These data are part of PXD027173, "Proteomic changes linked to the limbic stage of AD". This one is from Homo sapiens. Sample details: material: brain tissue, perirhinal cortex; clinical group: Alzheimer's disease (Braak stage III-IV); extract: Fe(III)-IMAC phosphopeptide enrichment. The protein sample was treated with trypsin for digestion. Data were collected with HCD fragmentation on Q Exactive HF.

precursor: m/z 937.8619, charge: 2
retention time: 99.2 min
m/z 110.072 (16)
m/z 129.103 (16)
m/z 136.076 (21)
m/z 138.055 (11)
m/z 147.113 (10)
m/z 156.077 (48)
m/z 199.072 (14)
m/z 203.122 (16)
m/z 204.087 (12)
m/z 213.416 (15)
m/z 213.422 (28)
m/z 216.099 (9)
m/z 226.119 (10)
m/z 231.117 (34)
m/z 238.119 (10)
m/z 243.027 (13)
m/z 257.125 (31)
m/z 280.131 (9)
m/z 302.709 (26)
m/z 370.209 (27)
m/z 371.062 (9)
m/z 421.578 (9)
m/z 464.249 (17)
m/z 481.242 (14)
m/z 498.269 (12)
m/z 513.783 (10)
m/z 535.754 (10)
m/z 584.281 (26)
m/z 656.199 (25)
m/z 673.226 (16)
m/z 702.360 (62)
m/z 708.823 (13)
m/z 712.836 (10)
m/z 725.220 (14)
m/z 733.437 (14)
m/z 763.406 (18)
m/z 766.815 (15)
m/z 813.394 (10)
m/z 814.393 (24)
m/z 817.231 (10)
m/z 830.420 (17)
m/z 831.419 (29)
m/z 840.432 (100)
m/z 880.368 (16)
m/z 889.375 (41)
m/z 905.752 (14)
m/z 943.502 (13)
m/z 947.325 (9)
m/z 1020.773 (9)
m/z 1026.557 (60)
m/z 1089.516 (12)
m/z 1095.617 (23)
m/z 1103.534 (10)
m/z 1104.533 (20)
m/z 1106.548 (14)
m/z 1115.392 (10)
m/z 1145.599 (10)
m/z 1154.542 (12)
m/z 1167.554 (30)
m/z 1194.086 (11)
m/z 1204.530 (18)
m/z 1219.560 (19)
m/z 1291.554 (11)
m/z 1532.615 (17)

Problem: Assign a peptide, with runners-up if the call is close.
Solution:
#1 EAES(ph)C(cam)DC(cam)LQGFQLTH | very high, 99%

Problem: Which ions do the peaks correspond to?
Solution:
110.072 → immonium H
156.077 → y1
257.125 → y2
370.209 → y3
481.242 → y4-NH3
498.269 → y4
702.360 → y6
813.394 → y7-NH3
830.420 → y7
943.502 → y8
947.325 → b8-H3PO4
1103.534 → y9

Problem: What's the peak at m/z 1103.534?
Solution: Ion y9 is the peak at m/z 1103.534: the last 9 residues (CLQGFQLTH), charge 1+.

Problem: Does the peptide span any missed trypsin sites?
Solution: None present.

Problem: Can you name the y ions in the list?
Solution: y1, y2, y3, y4, y6, y7, y8 and y9.

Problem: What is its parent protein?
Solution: Tubulin beta-4A chain (TUBB4A, P04350), residues 123 to 137 (other genes whose proteins hold it: 4).